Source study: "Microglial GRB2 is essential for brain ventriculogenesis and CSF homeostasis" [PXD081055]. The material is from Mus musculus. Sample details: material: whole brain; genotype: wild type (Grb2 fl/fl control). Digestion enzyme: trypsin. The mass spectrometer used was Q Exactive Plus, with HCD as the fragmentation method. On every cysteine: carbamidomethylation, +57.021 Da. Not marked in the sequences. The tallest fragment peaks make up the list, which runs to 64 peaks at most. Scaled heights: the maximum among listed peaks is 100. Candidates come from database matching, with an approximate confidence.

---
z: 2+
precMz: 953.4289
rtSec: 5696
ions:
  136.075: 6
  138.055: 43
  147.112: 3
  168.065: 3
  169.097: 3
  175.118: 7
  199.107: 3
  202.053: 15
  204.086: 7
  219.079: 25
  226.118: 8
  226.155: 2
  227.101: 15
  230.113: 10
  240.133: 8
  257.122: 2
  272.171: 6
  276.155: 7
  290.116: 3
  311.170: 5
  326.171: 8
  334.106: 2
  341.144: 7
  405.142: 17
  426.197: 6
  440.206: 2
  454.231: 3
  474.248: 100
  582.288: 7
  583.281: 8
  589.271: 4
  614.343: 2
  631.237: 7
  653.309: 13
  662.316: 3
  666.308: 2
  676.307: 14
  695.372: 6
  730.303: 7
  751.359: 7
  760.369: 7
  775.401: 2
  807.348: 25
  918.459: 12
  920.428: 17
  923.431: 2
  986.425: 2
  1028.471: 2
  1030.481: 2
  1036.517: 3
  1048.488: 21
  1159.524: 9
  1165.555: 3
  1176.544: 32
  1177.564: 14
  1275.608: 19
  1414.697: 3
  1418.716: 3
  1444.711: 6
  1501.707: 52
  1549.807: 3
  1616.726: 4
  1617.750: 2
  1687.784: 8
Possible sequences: {"AM(ox)ADPEVQQIMSDPAMR": "confident"}
Mods: oxidation on M2; Theoretical neutral mass: 1904.8431 Da; Mass error: +0.1 ppm; Cleavages seen: 12 of 16; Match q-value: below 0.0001; Protein match: Stress-induced-phosphoprotein 1 (Stip1, Q60864); Residues: 489-505; Species: Mus musculus; Precursor neutral mass: 1904.843 Da; Residues whose order the peaks leave open: A1-M2, P5-E6, P14-M16
Fragment assignments: internal-PA at 169.10; y1 at 175.12; internal-PE-CO at 199.11; b2 at 219.08; b3-CH4SO at 226.12; internal-PE at 227.10; internal-QQ at 257.12; b3 at 290.12; internal-PEV at 326.17; internal-M(ox)AD at 334.11; b4-CH4SO at 341.14; b4 at 405.14; internal-PEVQ at 454.23; y4 at 474.25; internal-PEVQQ at 582.29; y5 at 589.27; b6 at 631.24; b7-CH4SO at 666.31; y6 at 676.31; internal-PEVQQI at 695.37; b7 at 730.30; y13++ at 751.36; y7 at 807.35; y8 at 920.43; b9 at 986.43; y9-H2O at 1030.48; y9 at 1048.49; y10-NH3 at 1159.52; y10 at 1176.54; y11 at 1275.61; y13 at 1501.71; y14 at 1616.73; y15 at 1687.78